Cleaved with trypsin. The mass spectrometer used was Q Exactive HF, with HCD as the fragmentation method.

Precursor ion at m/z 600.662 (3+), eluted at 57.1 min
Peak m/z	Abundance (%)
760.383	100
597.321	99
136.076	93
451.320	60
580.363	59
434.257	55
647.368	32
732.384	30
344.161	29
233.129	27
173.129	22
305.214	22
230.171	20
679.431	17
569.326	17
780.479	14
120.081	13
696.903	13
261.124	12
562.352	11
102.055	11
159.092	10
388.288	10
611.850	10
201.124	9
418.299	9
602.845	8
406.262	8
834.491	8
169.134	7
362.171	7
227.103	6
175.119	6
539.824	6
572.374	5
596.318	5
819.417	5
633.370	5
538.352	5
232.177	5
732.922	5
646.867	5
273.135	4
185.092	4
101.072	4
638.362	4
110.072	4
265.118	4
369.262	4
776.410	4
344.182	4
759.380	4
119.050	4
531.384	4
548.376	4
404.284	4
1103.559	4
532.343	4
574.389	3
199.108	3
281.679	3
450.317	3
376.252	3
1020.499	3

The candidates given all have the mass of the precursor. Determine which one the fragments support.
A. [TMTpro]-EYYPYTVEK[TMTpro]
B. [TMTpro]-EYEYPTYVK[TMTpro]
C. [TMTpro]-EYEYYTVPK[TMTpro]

A, which is [TMTpro]-EYYPYTVEK[TMTpro].

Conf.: 99%
Ions assigned: 102.055 = imm. E; 136.076 = imm. Y; 173.129 = TV-28 internal; 201.124 = TV internal; 233.129 = YP-28 internal; 261.124 = YP internal; 265.118 = YT internal; 281.679 = y2-18(2+); 305.214 = tag ion; 344.161 = PYT-18 internal; 362.171 = PYT internal; 406.262 = a1; 434.257 = b1; 451.320 = y1; 562.352 = y2-18; 569.326 = a2; 580.363 = y2; 597.321 = b2; 679.431 = y3; 732.384 = a3; 760.383 = b3; 780.479 = y4; 1020.499 = b5